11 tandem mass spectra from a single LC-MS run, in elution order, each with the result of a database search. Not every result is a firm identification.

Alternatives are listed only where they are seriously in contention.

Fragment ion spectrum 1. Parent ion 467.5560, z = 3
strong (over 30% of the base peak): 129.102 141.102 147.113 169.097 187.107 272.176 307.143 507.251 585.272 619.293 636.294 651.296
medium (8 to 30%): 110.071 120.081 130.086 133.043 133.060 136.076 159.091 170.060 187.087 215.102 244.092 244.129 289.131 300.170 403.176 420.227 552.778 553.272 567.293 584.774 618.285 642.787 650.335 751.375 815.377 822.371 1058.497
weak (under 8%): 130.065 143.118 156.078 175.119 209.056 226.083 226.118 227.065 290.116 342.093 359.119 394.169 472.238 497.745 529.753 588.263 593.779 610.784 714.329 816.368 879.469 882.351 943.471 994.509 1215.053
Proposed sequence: VDQDKTM(ox)FIC(cam)K
Match confidence: firm
Alternatives: nothing close
Monoisotopic mass: 1399.6476 Da
Mass error: -1.0 ppm
Bond coverage: 10 of 10
Order taken from the database: none
Identified fragments: 120.081 imm(F), 129.102 y1-H2O, 130.086 y1-NH3, 133.043 imm(C(cam)), 147.113 y1, 187.107 a2, 215.102 b2, 289.131 y2-H2O, 290.116 y2-NH3, 307.143 y2, 359.119 DQD internal, 420.227 y3, 472.238 y7²⁺, 529.753 y8²⁺, 567.293 y4, 584.774 y9-H2O²⁺, 585.272 y9-NH3²⁺, 593.779 y9²⁺, 619.293 y10-CH4SO²⁺, 642.787 y10-NH3²⁺, 650.335 y5-CH4SO, 651.296 y10²⁺, 714.329 y5, 751.375 y6-CH4SO, 815.377 y6, 879.469 y7-CH4SO, 943.471 y7, 1058.497 y8

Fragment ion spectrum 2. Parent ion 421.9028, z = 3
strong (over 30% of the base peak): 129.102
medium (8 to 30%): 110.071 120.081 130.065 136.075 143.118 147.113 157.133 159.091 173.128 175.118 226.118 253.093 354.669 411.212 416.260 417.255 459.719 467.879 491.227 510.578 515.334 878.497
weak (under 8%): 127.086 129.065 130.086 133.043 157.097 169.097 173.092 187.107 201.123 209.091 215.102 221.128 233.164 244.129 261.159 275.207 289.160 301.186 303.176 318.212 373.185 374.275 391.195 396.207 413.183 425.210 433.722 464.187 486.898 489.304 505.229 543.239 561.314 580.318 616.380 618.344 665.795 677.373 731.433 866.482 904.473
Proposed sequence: (carb)-VDKFLEDVKK
Match confidence: good
Alternatives: nothing close
Monoisotopic mass: 1262.6871 Da
Mass error: -0.4 ppm
Bond coverage: 8 of 9
Order taken from the database: D2-K3
Identified fragments: 120.081 imm(F), 129.102 y1-H2O, 130.086 y1-NH3, 147.113 y1, 275.207 y2, 374.275 y3, 489.304 y4, 561.314 y9²⁺, 618.344 y5, 731.433 y6, 878.497 y7

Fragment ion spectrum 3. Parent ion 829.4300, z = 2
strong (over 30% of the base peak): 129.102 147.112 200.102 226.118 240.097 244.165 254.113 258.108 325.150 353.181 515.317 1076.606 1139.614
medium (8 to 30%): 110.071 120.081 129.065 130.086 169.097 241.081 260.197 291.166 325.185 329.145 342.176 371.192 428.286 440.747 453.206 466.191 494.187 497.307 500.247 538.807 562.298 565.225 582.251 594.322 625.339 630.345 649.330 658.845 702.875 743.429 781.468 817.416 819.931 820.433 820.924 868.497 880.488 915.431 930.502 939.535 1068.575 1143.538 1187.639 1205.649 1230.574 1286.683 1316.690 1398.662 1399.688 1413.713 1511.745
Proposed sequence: EQLFAEASGARPGVPK as its M+1 isotope
Match confidence: good
Alternatives: nothing close
Monoisotopic mass: 1655.8631 Da
Bond coverage: 10 of 15
Order taken from the database: E1-Q2, G9-R11, P12-V14
Identified fragments: 120.081 imm(F), 129.102 y1-H2O, 130.086 y1-NH3, 147.112 y1, 240.097 b2-H2O, 241.081 b2-NH3, 244.165 y2, 258.108 b2, 353.181 b3-H2O, 371.192 b3, 497.307 y5, 500.247 b4-H2O, 781.468 y8, 819.931 p-H2O²⁺, 820.433 p-H2O²⁺ M+1, 868.497 y9, 939.535 y10, 1068.575 y11, 1139.614 y12, 1143.538 b11-NH3, 1286.683 y13, 1413.713 b14

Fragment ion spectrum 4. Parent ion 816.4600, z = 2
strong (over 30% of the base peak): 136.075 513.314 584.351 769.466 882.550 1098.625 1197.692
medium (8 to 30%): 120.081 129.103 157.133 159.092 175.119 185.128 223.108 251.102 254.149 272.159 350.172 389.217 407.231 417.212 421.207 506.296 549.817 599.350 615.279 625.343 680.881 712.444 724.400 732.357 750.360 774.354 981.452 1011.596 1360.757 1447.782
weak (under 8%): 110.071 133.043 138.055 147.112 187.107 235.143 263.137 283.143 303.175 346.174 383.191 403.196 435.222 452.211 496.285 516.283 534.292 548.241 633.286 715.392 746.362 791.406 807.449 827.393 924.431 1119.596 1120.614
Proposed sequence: ALSYVSEIGKAPLQR
Match confidence: firm
Alternatives: nothing close
Monoisotopic mass: 1630.9043 Da
Mass error: +0.7 ppm
Bond coverage: 12 of 14
Order taken from the database: A1-L2, P12-L13
Identified fragments: 136.075 imm(Y), 157.133 a2, 175.119 y1, 185.128 b2, 187.107 VS internal, 223.108 SY-CO internal, 235.143 YV-CO internal, 251.102 SY internal, 254.149 b3-H2O, 263.137 YV internal, 272.159 b3, 303.175 y2, 350.172 SYV internal, 407.231 a4, 417.212 b4-H2O, 435.222 b4, 496.285 y4-NH3, 506.296 y9²⁺, 513.314 y4, 516.283 b5-H2O, 534.292 b5, 549.817 y10²⁺, 584.351 y5, 599.350 y11²⁺, 680.881 y12²⁺, 712.444 y6, 715.392 y13-H2O²⁺, 724.400 y13²⁺, 732.357 b7-H2O, 750.360 b7, 769.466 y7, 807.449 p-H2O²⁺, 882.550 y8, 1011.596 y9, 1098.625 y10, 1119.596 b11, 1197.692 y11, 1360.757 y12, 1447.782 y13

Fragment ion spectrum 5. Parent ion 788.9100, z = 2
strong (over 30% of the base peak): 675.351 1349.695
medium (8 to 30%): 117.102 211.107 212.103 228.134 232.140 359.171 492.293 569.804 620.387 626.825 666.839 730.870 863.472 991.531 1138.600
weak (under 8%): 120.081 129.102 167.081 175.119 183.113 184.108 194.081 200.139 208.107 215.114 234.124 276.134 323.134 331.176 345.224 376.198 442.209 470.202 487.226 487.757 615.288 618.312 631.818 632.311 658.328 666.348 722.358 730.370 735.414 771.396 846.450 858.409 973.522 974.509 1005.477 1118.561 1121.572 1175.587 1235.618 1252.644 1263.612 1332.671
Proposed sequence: VQPNFQQDKFLGR
Match confidence: good
Alternatives: nothing close
Monoisotopic mass: 1575.8158 Da
Mass error: -6.5 ppm
Bond coverage: 11 of 12
Order taken from the database: V1-Q2
Identified fragments: 120.081 imm(F), 175.119 y1, 184.108 PN-CO internal, 200.139 a2, 211.107 b2-NH3, 212.103 PN internal, 215.114 y2-NH3, 228.134 b2, 232.140 y2, 276.134 FQ internal, 345.224 y3, 359.171 PNF internal, 487.226 QPNF internal, 487.757 y8-NH3²⁺, 492.293 y4, 569.804 y9²⁺, 615.288 PNFQQ internal, 618.312 y10-NH3²⁺, 620.387 y5, 626.825 y10²⁺, 666.348 y11-H2O²⁺, 666.839 y11-NH3²⁺, 675.351 y11²⁺, 730.370 y12-H2O²⁺, 730.870 y12-NH3²⁺, 735.414 y6, 846.450 y7-NH3, 863.472 y7, 973.522 y8-H2O, 974.509 y8-NH3, 991.531 y8, 1121.572 y9-NH3, 1138.600 y9, 1235.618 y10-NH3, 1252.644 y10, 1332.671 y11-NH3, 1349.695 y11

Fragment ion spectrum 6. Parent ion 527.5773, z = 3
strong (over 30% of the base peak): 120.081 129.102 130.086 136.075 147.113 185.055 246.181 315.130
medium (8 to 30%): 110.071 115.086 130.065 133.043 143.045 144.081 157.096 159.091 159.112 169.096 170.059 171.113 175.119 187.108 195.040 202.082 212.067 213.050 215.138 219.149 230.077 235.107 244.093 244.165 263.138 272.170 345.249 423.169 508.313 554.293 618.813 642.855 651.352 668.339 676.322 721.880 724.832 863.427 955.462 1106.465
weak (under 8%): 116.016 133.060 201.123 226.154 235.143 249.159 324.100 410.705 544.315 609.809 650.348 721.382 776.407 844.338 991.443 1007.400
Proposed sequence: DNDERPWC(cam)YVVK
Match confidence: firm
Alternatives: nothing close
Monoisotopic mass: 1579.7089 Da
Mass error: +0.7 ppm
Bond coverage: 8 of 11
Order taken from the database: D1-N2, R5-W7
Identified fragments: 129.102 y1-H2O, 130.086 y1-NH3, 133.043 imm(C(cam)), 136.075 imm(Y), 147.113 y1, 159.091 imm(W), 202.082 a2, 212.067 b2-H2O, 213.050 b2-NH3, 230.077 b2, 235.143 YV-CO internal, 246.181 y2, 263.138 YV internal, 324.100 C(cam)Y internal, 345.249 y3, 423.169 C(cam)YV internal, 508.313 y4, 554.293 y8²⁺, 609.809 y9-H2O²⁺, 618.813 y9²⁺, 668.339 y5, 676.322 y10²⁺, 724.832 y11-NH3²⁺

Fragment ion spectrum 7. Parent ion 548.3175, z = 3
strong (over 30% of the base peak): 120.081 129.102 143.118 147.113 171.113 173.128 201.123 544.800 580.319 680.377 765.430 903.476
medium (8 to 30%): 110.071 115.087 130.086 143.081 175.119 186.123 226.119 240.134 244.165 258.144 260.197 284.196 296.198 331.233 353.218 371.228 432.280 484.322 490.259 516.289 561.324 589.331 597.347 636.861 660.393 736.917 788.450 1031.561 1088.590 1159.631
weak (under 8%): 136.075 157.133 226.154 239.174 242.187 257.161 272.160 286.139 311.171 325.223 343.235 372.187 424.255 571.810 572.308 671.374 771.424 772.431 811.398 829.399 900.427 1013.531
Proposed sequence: LGLSLAGKDQVETALK
Match confidence: firm
Alternatives: nothing close
Monoisotopic mass: 1641.9301 Da
Mass error: +0.3 ppm
Bond coverage: 15 of 15
Order taken from the database: none
Identified fragments: 129.102 y1-H2O, 130.086 y1-NH3, 143.118 a2, 147.113 y1, 171.113 b2, 173.128 LS-CO internal, 186.123 GK internal, 201.123 LS internal, 240.134 GLS-H2O internal, 242.187 y2-H2O, 257.161 AGK internal, 258.144 GLS internal, 260.197 y2, 272.160 y5-H2O²⁺, 284.196 b3, 331.233 y3, 343.235 a4, 353.218 b4-H2O, 371.228 b4, 372.187 KDQ internal, 432.280 y4, 516.289 y9²⁺, 544.800 y10²⁺, 561.324 y5, 571.810 y11-NH3²⁺, 572.308 y11-NH3²⁺ M+1, 580.319 y11²⁺, 636.861 y12²⁺, 660.393 y6, 671.374 y13-H2O²⁺, 680.377 y13²⁺, 736.917 y14²⁺, 765.430 y15²⁺, 771.424 y7-NH3, 788.450 y7, 903.476 y8, 1088.590 y10, 1159.631 y11

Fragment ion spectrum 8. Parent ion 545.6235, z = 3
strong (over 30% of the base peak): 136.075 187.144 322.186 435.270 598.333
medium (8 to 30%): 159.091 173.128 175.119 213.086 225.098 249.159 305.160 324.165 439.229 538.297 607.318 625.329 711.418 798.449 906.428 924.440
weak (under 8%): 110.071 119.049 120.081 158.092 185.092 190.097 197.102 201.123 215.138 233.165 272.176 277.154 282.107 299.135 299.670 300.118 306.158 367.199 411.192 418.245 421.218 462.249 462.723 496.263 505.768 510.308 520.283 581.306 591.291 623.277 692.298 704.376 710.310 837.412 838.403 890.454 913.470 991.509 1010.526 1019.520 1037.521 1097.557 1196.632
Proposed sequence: TISHVSPDSLYLFR
Match confidence: firm
Alternatives: nothing close
Monoisotopic mass: 1633.8464 Da
Mass error: +1.4 ppm
Bond coverage: 11 of 13
Order taken from the database: T1-I2, S3-H4
Identified fragments: 110.071 imm(H), 120.081 imm(F), 136.075 imm(Y), 158.092 y1-NH3, 173.128 IS-CO internal, 175.119 y1, 185.092 SP internal, 187.144 a2, 197.102 SH-CO internal, 201.123 IS internal, 213.086 PD internal, 215.138 b2, 225.098 SH internal, 249.159 LY-CO internal, 277.154 LY internal, 282.107 SPD-H2O internal, 299.670 y4²⁺, 300.118 SPD internal, 305.160 y2-NH3, 306.158 SHV-H2O internal, 322.186 y2, 324.165 SHV internal, 418.245 y3-NH3, 421.218 b4-H2O, 435.270 y3, 439.229 b4, 462.723 b9²⁺, 505.768 y8²⁺, 520.283 b5-H2O, 538.297 b5, 581.306 y4-NH3, 598.333 y4, 607.318 b6-H2O, 625.329 b6, 704.376 b7-H2O, 711.418 y5, 798.449 y6, 837.412 b8, 906.428 b9-H2O, 913.470 y7, 924.440 b9, 1010.526 y8, 1019.520 b10-H2O, 1037.521 b10, 1097.557 y9, 1196.632 y10

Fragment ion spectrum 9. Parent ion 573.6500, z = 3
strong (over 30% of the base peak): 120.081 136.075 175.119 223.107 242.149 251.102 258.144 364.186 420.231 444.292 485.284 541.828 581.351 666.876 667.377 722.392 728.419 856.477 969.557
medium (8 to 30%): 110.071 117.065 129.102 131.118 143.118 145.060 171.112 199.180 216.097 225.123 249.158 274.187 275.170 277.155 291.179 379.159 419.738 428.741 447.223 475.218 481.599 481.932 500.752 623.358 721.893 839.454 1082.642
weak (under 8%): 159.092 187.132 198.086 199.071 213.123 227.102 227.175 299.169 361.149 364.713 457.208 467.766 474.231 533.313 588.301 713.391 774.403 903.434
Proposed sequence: SGLQSYLLQFHGLVR as its M+1 isotope
Match confidence: good
Alternatives: nothing close
Monoisotopic mass: 1716.9311 Da
Bond coverage: 12 of 14
Order taken from the database: S1-G2, G12-L13
Identified fragments: 110.071 imm(H), 117.065 a2, 120.081 imm(F), 136.075 imm(Y), 143.118 GL-CO internal, 145.060 b2, 171.112 GL internal, 175.119 y1, 198.086 QS-H2O internal, 199.180 LL-CO internal, 216.097 QS internal, 223.107 SY-CO internal, 227.175 LL internal, 242.149 LQ internal, 249.158 YL-CO internal, 251.102 SY internal, 258.144 b3, 274.187 y2, 277.155 YL internal, 291.179 y5²⁺, 299.169 GLQ internal, 361.149 QSY-H2O internal, 364.186 SYL internal, 364.713 y6²⁺, 379.159 QSY internal, 420.231 y7-NH3²⁺, 428.741 y7²⁺, 444.292 y4, 485.284 y8²⁺, 533.313 y9-NH3²⁺, 541.828 y9²⁺, 581.351 y5, 623.358 y10²⁺, 666.876 y11²⁺, 667.377 y11²⁺ M+1, 721.893 y12-H2O²⁺, 722.392 y12-NH3²⁺, 728.419 y6, 839.454 y7-NH3, 856.477 y7, 969.557 y8, 1082.642 y9

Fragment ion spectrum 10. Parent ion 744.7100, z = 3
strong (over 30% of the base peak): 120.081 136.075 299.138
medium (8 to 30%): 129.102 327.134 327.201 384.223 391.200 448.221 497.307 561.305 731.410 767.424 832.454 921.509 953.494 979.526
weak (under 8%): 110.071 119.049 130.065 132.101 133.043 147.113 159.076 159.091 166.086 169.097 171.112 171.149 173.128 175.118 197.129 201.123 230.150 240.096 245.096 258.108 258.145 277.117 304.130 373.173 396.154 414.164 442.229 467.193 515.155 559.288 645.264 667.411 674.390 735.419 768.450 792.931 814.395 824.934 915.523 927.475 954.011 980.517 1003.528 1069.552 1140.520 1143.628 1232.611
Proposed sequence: YYSAVDPTKDIFTGLIGPM(ox)K
Match confidence: good
Alternatives: nothing close
Monoisotopic mass: 2231.1184 Da
Mass error: -4.6 ppm
Bond coverage: 13 of 19
Order taken from the database: A4-V5, P7-D10, P18-M19
Identified fragments: 120.081 imm(F), 129.102 y1-H2O, 136.075 imm(Y), 147.113 y1, 159.076 SA internal, 171.112 AV internal, 230.150 y2-CH4SO, 245.096 PM(ox) internal, 258.145 SAV internal, 277.117 y2-NH3, 299.138 a2, 327.134 b2, 327.201 y3-CH4SO, 373.173 SAVD internal, 384.223 y4-CH4SO, 391.200 y3, 396.154 b3-H2O, 414.164 b3, 442.229 DPTK internal, 448.221 y4, 467.193 b4-H2O, 497.307 y5-CH4SO, 561.305 y5, 667.411 y7-CH4SO, 674.390 y6, 731.410 y7, 735.419 y14-CH4SO²⁺, 767.424 y14²⁺, 792.931 y15-CH4SO²⁺, 824.934 y15²⁺, 832.454 y8, 915.523 y9-CH4SO, 953.494 y18²⁺, 979.526 y9, 1140.520 b10

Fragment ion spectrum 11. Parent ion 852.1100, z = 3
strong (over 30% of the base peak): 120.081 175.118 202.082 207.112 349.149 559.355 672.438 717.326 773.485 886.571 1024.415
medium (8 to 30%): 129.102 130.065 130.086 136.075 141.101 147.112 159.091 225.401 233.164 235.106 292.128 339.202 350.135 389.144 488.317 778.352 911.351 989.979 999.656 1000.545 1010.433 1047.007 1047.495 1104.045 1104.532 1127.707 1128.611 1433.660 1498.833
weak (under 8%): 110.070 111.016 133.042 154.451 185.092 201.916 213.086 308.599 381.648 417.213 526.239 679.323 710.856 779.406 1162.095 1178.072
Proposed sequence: SFDGFSSAQKN(deam)QEQLLTLASILR
Match confidence: tentative
Alternatives: SFDGFSSAQ(deam)KNQEQLLTLASILR - speculative; SFDGFSSAQKNQ(deam)EQLLTLASILR - speculative; SFDGFSSAQKNQEQLLTLASILR as its M+1 isotope - speculative
Identified fragments (top candidate): 120.081 imm(F), 175.118 y1, 207.112 a2, 235.106 b2, 292.128 GFS internal, 350.135 b3, 389.144 b4-H2O, 488.317 y4, 559.355 y5, 672.438 y6, 773.485 y7, 886.571 y8, 989.979 b18-NH3²⁺, 999.656 y9, 1127.707 y10

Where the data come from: The sample material stems from Homo sapiens. The sample: material: urine; clinical group: healthy; extract: protein fraction (ultrafiltration retentate, digested); fraction: fraction 6; method: LC-MS/MS, Q Exactive. Which fragmentation method? HCD.